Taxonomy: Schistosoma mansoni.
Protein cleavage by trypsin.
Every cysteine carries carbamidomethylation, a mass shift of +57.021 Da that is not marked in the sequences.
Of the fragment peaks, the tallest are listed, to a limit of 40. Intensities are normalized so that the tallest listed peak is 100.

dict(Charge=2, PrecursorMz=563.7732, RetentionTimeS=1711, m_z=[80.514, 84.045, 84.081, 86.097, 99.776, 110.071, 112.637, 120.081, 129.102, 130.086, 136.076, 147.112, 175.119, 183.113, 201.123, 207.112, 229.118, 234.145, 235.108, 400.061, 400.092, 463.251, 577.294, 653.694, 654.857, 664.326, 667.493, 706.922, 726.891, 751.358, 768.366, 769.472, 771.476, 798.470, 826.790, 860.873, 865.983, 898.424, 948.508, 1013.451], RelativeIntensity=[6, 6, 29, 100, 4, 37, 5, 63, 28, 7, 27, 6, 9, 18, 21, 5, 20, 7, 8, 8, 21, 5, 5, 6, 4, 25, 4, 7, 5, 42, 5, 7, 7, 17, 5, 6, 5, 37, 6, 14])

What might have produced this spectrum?
LDFSSNTQSK (very strong, 99%)

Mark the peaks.
147.112 is y1, 234.145 is y2, 463.251 is y4, 577.294 is y5, 664.326 is y6, 751.358 is y7, 898.424 is y8, 1013.451 is y9, 229.118 is b2, 129.102 is y1-H2O, 130.086 is y1-NH3, 201.123 is a2, 207.112 is int FS-CO, 235.108 is int FS, 84.045 is imm. Q-NH3, 84.081 is imm. K-NH3, 86.097 is imm. L/I, 120.081 is imm. F

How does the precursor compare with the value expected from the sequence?
We calculate m/z 563.7724, so the error is +1.4 ppm.

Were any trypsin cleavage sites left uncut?
None were missed.

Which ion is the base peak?
The annotation at m/z 86.097 is imm. L/I, which stands for the immonium ion of leucine or isoleucine.